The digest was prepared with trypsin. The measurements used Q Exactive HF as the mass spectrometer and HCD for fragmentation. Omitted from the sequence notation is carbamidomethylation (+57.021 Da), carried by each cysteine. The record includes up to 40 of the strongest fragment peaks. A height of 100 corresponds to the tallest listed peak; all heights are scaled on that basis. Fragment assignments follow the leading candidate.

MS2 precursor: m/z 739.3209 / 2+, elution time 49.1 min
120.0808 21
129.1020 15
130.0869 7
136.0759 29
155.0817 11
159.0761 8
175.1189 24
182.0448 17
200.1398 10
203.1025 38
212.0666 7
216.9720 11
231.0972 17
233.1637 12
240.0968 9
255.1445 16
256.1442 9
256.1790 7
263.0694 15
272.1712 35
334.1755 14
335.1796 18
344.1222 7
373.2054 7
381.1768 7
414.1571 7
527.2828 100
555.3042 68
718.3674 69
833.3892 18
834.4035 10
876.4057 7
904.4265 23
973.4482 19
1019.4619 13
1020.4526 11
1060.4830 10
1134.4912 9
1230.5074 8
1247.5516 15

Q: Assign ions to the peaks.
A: [(136.0759, "imm(Y)"), (175.1189, "y(1)"), (203.1025, "a(2)"), (231.0972, "b(2)"), (255.1445, "y(2)-NH3"), (272.1712, "y(2)"), (344.1222, "int(NND)"), (555.3042, "y(4)"), (718.3674, "y(5)"), (833.3892, "y(6)"), (904.4265, "y(7)"), (1019.4619, "y(8)"), (1230.5074, "y(10)-NH3"), (1247.5516, "y(10)")]

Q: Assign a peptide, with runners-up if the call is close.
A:
#1 TENNDADYPWPR [secure]

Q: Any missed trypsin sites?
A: No.

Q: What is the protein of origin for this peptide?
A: Uroplakin-1b (UPK1B, O75841), residues 177 to 188.